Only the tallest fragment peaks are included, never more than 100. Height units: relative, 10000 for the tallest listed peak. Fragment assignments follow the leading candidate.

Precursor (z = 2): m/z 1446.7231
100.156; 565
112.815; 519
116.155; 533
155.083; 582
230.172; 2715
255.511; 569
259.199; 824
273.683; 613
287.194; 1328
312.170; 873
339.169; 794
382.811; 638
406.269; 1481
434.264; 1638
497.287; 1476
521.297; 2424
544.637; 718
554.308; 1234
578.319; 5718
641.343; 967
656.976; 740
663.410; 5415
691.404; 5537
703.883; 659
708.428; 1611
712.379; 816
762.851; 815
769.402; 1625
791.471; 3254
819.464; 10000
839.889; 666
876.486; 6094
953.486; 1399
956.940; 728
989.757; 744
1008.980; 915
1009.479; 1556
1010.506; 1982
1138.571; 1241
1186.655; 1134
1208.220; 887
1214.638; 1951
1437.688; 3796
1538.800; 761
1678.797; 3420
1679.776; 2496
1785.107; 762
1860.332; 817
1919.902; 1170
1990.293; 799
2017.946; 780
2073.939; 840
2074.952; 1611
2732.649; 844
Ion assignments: 497.287 (y5) | 554.308 (y6) | 641.343 (y7) | 712.379 (y8) | 769.402 (y9) | 953.486 (y11) | 1010.506 (y12) | 1138.571 (y13) | 1437.688 (y16) | 1678.797 (y19) | 1919.902 (y22) | 1008.980 (y23 2+) | 287.194 (b1) | 434.264 (b2) | 521.297 (b3) | 578.319 (b4) | 691.404 (b5) | 819.464 (b6) | 876.486 (b7) | 1214.638 (b11) | 312.170 (y3-NH3) | 259.199 (a1) | 406.269 (a2) | 663.410 (a5) | 791.471 (a6) | 1186.655 (a11) | 155.083 (int(GP)) | 339.169 (int(PPGS)) | 230.172 (whole tag) | 1009.479 (y23 2+ isotope)
Sequence: [+229.1629]-GFSGLQGPPGSPGSP[+15.9949]GEQGPSGASGPAGPR
Assignment confidence: 0.70
Other possibilities: none
Measured neutral mass: 2891.432 Da

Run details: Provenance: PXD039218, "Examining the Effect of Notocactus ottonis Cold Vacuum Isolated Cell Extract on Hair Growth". Recorded for this sample: organism: Mus musculus; material: skin; treatment: vehicle (propylene glycol, ethanol, water); time: 1 week; fraction: 4. The digest was prepared with trypsin. MS instrument: Q Exactive | fragmentation: HCD.